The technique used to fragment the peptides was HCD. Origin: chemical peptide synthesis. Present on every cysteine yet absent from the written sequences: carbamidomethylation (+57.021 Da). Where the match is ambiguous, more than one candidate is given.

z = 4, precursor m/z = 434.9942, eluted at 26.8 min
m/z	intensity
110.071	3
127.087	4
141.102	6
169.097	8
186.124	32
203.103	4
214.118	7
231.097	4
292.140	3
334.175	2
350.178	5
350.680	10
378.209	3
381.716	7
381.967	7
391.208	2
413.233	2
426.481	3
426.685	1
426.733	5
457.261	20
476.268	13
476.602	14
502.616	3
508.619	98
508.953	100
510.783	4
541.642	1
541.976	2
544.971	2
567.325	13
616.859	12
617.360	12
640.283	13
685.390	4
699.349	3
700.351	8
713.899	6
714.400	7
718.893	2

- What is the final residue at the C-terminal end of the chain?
  R, arginine.

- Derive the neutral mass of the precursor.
  1735.948 Da, calculated as (m/z − 1.00728) × 4.

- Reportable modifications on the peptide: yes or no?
  Negative.

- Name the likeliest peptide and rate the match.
  #1 NVPGHVLQRPSYLTR (confident, 99%)

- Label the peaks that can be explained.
  110.071 -> Imm-H; 186.124 -> a(2); 214.118 -> b(2); 292.140 -> internal-PGH; 350.178 -> b(4)-H2O; 381.716 -> y(13)^4+; 381.967 -> y(13)^4+ isotope; 391.208 -> internal-VPGH; 457.261 -> y(11)^3+; 476.268 -> y(12)^3+; 476.602 -> y(12)^3+ isotope; 508.619 -> y(13)^3+; 508.953 -> y(13)^3+ isotope; 510.783 -> y(8)^2+; 541.642 -> y(14)^3+; 541.976 -> y(14)^3+ isotope; 567.325 -> y(9)^2+; 616.859 -> y(10)^2+; 617.360 -> y(10)^2+ isotope; 685.390 -> y(11)^2+; 713.899 -> y(12)^2+; 714.400 -> y(12)^2+ isotope